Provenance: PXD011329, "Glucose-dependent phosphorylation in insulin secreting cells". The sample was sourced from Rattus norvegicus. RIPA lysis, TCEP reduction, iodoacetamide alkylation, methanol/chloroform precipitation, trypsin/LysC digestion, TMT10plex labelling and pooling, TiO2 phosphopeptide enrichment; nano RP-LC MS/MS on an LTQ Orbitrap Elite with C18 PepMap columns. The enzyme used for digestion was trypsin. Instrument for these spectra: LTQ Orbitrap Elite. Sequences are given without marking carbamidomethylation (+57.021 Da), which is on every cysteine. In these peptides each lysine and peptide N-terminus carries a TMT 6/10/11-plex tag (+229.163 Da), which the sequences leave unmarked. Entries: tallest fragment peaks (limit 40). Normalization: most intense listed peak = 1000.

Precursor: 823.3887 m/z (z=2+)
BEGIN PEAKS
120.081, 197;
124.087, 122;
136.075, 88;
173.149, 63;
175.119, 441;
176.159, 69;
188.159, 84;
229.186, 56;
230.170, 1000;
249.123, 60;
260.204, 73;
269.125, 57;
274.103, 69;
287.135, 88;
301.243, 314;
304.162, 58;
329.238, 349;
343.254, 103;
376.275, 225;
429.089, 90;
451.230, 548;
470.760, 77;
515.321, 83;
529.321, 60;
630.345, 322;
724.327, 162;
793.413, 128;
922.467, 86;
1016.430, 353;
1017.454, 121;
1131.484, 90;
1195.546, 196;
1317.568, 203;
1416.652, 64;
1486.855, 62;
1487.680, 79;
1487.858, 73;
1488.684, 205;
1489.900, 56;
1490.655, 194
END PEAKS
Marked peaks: y1 at 175.119; y2 at 304.162; y3 at 451.230; y6 at 724.327; y8 at 1016.430; b1 at 329.238; b2 at 515.321; b3 at 630.345; b4 at 793.413; b8 at 1195.546; y2-NH3 at 287.135; a1 at 301.243; internal TGD at 274.103; immonium F at 120.081; immonium Y at 136.075; tag ion at 230.170
Call: VWDYETGDFER (confidence 99%)
Chemical formula: C72[13C]4H105N16[15N]O24; Theoretical neutral mass: 1644.7623 Da; Error: +0.3 ppm; Explained intensity: 65%; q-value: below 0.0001; Protein match: Platelet-activating factor acetylhydrolase IB subunit alpha (Pafah1b1, P63004); Position in protein: 134-144; Measured neutral mass: 1644.763 Da